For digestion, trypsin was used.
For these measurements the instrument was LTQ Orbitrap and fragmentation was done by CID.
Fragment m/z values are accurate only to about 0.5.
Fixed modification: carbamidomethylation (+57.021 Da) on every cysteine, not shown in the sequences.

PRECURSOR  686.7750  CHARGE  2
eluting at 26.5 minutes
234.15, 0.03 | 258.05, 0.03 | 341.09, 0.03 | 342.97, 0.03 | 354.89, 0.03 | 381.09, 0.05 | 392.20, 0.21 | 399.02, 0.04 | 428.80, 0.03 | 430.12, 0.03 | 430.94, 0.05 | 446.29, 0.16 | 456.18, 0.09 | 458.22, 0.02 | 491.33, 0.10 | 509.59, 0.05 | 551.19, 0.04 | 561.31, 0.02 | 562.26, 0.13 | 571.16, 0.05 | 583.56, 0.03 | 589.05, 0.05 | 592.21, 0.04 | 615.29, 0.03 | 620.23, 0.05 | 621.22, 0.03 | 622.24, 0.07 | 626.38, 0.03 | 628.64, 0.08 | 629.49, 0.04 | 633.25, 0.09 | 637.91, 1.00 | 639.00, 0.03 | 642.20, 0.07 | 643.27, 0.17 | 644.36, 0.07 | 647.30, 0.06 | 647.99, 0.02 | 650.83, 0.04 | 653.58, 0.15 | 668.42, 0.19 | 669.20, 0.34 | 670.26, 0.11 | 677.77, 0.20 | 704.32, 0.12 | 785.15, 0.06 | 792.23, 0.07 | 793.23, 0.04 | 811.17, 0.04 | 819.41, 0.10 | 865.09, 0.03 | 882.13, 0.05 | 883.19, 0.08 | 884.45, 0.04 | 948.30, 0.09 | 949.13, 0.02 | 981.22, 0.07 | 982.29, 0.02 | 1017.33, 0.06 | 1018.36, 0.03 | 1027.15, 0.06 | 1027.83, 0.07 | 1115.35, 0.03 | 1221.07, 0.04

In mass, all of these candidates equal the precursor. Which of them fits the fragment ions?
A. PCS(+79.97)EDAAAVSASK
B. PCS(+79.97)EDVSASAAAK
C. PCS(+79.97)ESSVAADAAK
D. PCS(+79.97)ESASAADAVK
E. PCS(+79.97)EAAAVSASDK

A
b and y ion matches: 15 for A, 7 for B, 5 for C, 5 for D and 6 for E.

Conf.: 0.99
Labelled peaks: y(2) 234.15 | b(2) 258.05 | y(4) 392.20 | b(4)-H3PO4 456.18 | y(5) 491.33 | y(6) 562.26 | b(5)-H3PO4 571.16 | y(7)-H2O 615.29 | y(7) 633.25 | p-H3PO4²⁺ 637.91 | b(6)-H3PO4 642.20 | b(5) 669.20 | b(5) isotope 670.26 | p-H2O²⁺ 677.77 | y(8) 704.32 | b(7) 811.17 | y(9) 819.41 | b(8) 882.13 | b(9)-H3PO4 883.19 | y(10) 948.30 | y(10) isotope 949.13 | b(9) 981.22 | b(9) isotope 982.29 | y(11)-H3PO4 1017.33 | y(11)-H3PO4 isotope 1018.36 | y(11) 1115.35